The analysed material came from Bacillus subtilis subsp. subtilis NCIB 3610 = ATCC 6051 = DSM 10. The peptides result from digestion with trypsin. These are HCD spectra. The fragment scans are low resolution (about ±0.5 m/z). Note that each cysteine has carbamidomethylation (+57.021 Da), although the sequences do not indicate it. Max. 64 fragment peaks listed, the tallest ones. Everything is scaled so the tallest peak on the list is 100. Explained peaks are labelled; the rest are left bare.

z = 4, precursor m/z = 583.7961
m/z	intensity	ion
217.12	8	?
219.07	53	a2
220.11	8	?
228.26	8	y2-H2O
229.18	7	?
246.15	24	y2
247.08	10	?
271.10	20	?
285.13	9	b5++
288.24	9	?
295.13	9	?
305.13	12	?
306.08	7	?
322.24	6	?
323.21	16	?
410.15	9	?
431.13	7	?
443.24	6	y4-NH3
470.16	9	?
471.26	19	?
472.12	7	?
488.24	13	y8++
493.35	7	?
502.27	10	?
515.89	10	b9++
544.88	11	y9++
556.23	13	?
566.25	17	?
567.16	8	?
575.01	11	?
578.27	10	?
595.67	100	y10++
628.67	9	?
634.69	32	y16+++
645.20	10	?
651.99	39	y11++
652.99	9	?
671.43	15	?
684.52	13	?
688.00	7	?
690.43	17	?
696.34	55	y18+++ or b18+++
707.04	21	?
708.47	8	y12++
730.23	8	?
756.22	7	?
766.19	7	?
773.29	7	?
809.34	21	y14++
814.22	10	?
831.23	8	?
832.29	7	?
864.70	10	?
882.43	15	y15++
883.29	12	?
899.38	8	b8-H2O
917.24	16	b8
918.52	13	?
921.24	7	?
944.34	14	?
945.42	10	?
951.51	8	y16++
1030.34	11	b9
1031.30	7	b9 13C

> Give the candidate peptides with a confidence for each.
1) DMGQHFSNLITIDRDETIVK (confidence 99%)

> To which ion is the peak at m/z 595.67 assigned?
m/z 595.67 is assigned as y10++, that is, the last 10 residues (TIDRDETIVK), charge 2+.

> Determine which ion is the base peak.
m/z 595.67 is y10++: the last 10 residues (TIDRDETIVK), charge 2+.

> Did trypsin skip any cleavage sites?
Cleavage was missed after R14, for a total of 1.

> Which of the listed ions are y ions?
y2, y8, y9, y10, y11, y12, y14, y15 and y16.